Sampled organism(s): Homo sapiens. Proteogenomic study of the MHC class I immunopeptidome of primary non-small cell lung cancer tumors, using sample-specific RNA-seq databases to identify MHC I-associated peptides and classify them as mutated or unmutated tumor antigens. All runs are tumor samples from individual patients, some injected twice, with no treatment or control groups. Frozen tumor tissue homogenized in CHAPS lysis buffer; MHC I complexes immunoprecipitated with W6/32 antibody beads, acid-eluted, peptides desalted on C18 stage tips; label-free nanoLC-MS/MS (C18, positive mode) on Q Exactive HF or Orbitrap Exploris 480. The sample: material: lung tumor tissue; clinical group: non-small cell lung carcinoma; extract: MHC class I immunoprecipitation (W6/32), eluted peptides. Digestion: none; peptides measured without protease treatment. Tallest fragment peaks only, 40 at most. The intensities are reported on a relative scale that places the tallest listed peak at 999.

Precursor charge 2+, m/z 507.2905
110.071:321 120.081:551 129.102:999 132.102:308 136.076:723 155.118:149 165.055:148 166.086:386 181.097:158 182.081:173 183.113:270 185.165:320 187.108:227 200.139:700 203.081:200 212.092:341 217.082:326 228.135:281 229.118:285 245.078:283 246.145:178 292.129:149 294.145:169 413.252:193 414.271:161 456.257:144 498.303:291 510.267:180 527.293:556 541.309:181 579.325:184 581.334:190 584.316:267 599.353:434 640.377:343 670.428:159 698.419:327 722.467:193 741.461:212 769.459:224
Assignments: 132.102 = y1, 200.139 = a2, 228.135 = b2, 229.118 = y2-NH3, 246.145 = y2, 413.252 = b4, 510.267 = b5-NH3, 527.293 = b5, 640.377 = b6
Assignment: NLKGNLQNL (confidence 0.98)
Modified residues: none | Molecular formula: C43H76N14O14 | Calculated monoisotopic mass: 1012.5665 Da | Bond coverage: 6 of 8 | Source protein: V-type proton ATPase subunit C 1 (ATP6V1C1, P21283)